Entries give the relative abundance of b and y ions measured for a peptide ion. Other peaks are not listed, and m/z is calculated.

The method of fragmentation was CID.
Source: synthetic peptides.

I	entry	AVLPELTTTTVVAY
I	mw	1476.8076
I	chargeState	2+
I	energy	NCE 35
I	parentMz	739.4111
| Peak m/z | RelativeIntensity | Ion |
| --- | --- | --- |
| 253.1183 | 28 | y2 |
| 284.1969 | 14 | b3 |
| 352.1867 | 28 | y3 |
| 451.2551 | 6 | y4 |
| 510.2922 | 11 | b5 |
| 552.3028 | 11 | y5 |
| 623.3763 | 47 | b6 |
| 653.3505 | 14 | y6 |
| 724.4240 | 50 | b7 |
| 754.3981 | 58 | y7 |
| 825.4716 | 14 | b8 |
| 855.4458 | 39 | y8 |
| 926.5193 | 14 | b9 |
| 968.5299 | 8 | y9 |
| 1027.5670 | 11 | b10 |
| 1126.6354 | 81 | b11 |
| 1194.6252 | 33 | y11 |
| 1225.7039 | 100 | b12 |
| 1296.7410 | 31 | b13 |

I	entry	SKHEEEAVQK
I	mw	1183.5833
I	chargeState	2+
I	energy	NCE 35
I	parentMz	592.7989
| Peak m/z | RelativeIntensity | Ion |
| --- | --- | --- |
| 216.1343 | 10 | b2 |
| 275.1714 | 4 | y2 |
| 353.1932 | 2 | b3 |
| 374.2398 | 3 | y3 |
| 406.1827 | 2 | b7(2+) |
| 445.2769 | 5 | y4 |
| 455.7169 | 2 | b8(2+) |
| 482.2358 | 5 | b4 |
| 485.2354 | 100 | y8(2+) |
| 519.7462 | 5 | b9(2+) |
| 549.2829 | 5 | y9(2+) |
| 574.3195 | 39 | y5 |
| 611.2784 | 4 | b5 |
| 703.3621 | 11 | y6 |
| 740.3210 | 6 | b6 |
| 811.3581 | 5 | b7 |
| 832.4047 | 20 | y7 |
| 910.4265 | 9 | b8 |
| 969.4636 | 43 | y8 |
| 1038.4851 | 7 | b9 |

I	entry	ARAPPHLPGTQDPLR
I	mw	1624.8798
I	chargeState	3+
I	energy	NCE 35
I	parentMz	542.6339
| Peak m/z | RelativeIntensity | Ion |
| --- | --- | --- |
| 175.1190 | 5 | y1 |
| 198.6213 | 2 | b4(2+) |
| 228.1455 | 2 | b2 |
| 247.1477 | 2 | b5(2+) |
| 250.6450 | 2 | y4(2+) |
| 299.1826 | 5 | b3 |
| 314.6743 | 1 | y5(2+) |
| 315.6772 | 66 | b6(2+) |
| 365.1981 | 2 | y6(2+) |
| 372.2192 | 95 | b7(2+) |
| 385.2558 | 30 | y3 |
| 393.7089 | 26 | y7(2+) |
| 396.2354 | 19 | b4 |
| 420.7456 | 3 | b8(2+) |
| 442.2352 | 100 | y8(2+) |
| 449.2563 | 3 | b9(2+) |
| 493.2881 | 4 | b5 |
| 498.7773 | 43 | y9(2+) |
| 500.2827 | 9 | y4 |
| 563.8094 | 2 | b11(2+) |
| 615.8331 | 2 | y11(2+) |
| 621.3229 | 53 | b12(2+) |
| 628.3413 | 4 | y5 |
| 630.3470 | 23 | b6 |
| 664.3595 | 7 | y12(2+) |
| 669.8493 | 1 | b13(2+) |
| 699.8781 | 23 | y13(2+) |
| 726.3913 | 4 | b14(2+) |
| 729.3890 | 3 | y6 |
| 743.4311 | 50 | b7 |
| 786.4105 | 6 | y7 |
| 883.4632 | 85 | y8 |
| 996.5472 | 3 | y9 |

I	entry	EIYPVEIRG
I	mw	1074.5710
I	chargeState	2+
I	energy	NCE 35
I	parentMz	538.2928
| Peak m/z | RelativeIntensity | Ion |
| --- | --- | --- |
| 232.1404 | 9 | y2 |
| 243.1339 | 10 | b2 |
| 335.6978 | 100 | y6(2+) |
| 345.2245 | 25 | y3 |
| 406.1973 | 9 | b3 |
| 417.2294 | 49 | y7(2+) |
| 473.7715 | 1 | y8(2+) |
| 474.2671 | 33 | y4 |
| 500.7767 | 1 | b8(2+) |
| 573.3355 | 7 | y5 |
| 602.3184 | 1 | b5 |
| 670.3882 | 86 | y6 |
| 833.4516 | 22 | y7 |

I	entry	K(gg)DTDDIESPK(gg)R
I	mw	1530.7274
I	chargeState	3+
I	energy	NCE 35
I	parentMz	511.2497
| Peak m/z | RelativeIntensity | Ion |
| --- | --- | --- |
| 175.1190 | 8 | y1 |
| 257.6584 | 22 | y3(2+) |
| 301.1745 | 57 | y4(2+) |
| 345.1405 | 6 | b5(2+) |
| 358.1721 | 10 | b2 |
| 365.6957 | 7 | y5(2+) |
| 401.6825 | 14 | b6(2+) |
| 417.2568 | 7 | y2 |
| 422.2378 | 63 | y6(2+) |
| 459.2198 | 6 | b3 |
| 466.2038 | 25 | b7(2+) |
| 479.7513 | 13 | y7(2+) |
| 514.3096 | 2 | y3 |
| 537.2647 | 2 | y8(2+) |
| 558.2462 | 2 | b9(2+) |
| 574.2467 | 9 | b4 |
| 587.7886 | 9 | y9(2+) |
| 601.3416 | 100 | y4 |
| 645.3021 | 21 | y10(2+) |
| 679.3151 | 7 | b10(2+) |
| 689.2737 | 99 | b5 |
| 730.3842 | 43 | y5 |
| 802.3577 | 42 | b6 |
| 931.4003 | 22 | b7 |
| 1018.4324 | 7 | b8 |

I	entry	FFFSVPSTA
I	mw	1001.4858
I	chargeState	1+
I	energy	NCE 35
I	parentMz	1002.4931
| Peak m/z | RelativeIntensity | Ion |
| --- | --- | --- |
| 295.1441 | 3 | b2 |
| 375.1874 | 100 | y4 |
| 442.2125 | 6 | b3 |
| 474.2558 | 3 | y5 |
| 529.2446 | 10 | b4 |
| 561.2878 | 3 | y6 |
| 628.3130 | 97 | b5 |
| 708.3563 | 11 | y7 |
| 725.3657 | 5 | b6 |
| 812.3978 | 3 | b7 |
| 913.4454 | 21 | b8 |